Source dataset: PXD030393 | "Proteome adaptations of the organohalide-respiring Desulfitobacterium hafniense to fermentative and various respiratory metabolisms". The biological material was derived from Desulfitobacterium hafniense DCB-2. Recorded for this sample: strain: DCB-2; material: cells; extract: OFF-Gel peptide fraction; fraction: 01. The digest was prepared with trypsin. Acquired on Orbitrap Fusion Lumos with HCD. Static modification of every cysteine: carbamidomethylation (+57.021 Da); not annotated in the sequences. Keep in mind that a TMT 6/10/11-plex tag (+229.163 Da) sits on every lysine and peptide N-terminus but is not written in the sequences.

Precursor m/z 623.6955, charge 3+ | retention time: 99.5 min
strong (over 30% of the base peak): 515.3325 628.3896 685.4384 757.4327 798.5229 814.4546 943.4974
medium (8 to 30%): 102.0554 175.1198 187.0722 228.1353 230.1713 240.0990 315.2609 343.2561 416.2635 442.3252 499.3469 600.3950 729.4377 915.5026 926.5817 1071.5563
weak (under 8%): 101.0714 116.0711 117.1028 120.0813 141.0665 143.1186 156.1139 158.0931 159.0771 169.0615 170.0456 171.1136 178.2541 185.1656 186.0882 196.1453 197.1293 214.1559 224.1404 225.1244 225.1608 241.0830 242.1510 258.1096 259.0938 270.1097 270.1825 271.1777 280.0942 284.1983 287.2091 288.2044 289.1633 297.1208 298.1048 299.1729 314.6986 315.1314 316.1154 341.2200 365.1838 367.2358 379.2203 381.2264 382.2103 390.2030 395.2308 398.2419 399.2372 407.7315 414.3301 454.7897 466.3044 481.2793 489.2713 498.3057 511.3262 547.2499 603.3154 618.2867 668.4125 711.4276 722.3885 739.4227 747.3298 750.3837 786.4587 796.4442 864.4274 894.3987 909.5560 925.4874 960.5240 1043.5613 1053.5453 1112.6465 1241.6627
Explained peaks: 175.12 is y1; 288.20 is y2; 416.26 is y3; 515.33 is y4; 685.44 is y6; 798.52 is y7; 926.58 is y8; 1112.65 is y10; 343.26 is b1; 442.33 is b2; 499.35 is b3; 628.39 is b4; 757.43 is b5; 814.45 is b6; 943.50 is b7; 1071.56 is b8; 1241.66 is b10; 158.09 is y1-NH3; 271.18 is y2-NH3; 399.24 is y3-NH3; 498.31 is y4-NH3; 668.41 is y6-NH3; 909.56 is y8-NH3; 739.42 is b5-H2O; 796.44 is b6-H2O; 925.49 is b7-H2O; 1053.55 is b8-H2O; 315.26 is a1; 414.33 is a2; 600.40 is a4; 729.44 is a5; 786.46 is a6; 915.50 is a7; 1043.56 is a8; 143.12 is internal LG-CO; 159.08 is internal GE-CO; 169.06 is internal GE-H2O; 171.11 is internal LG; 187.07 is internal GE; 214.16 is internal QL-CO; 228.14 is internal VQ; 240.10 is internal EQ-H2O; 241.08 is internal EE-H2O; 242.15 is internal QL; 258.11 is internal EQ; 259.09 is internal EE; 270.18 is internal GIV; 284.20 is internal LGI; 297.12 is internal GEQ-H2O; 298.10 is internal GEE-H2O; 299.17 is internal QLG; 315.13 is internal GEQ; 316.12 is internal GEE; 341.22 is internal IVQ; 398.24 is internal GIVQ; 101.07 is imm Q; 102.06 is imm E; 230.17 is cleaved tag
Rank 1: LVGEEGEQLGIVQLR
Confidence in the match: high, 99%
Error: +4.1 ppm
Share of listed intensity explained: 86%
Backbone bonds with an ion: 14 of 14
From protein: Translation initiation factor IF-3 (infC, B8FZK0)
Stretches of unproven order: none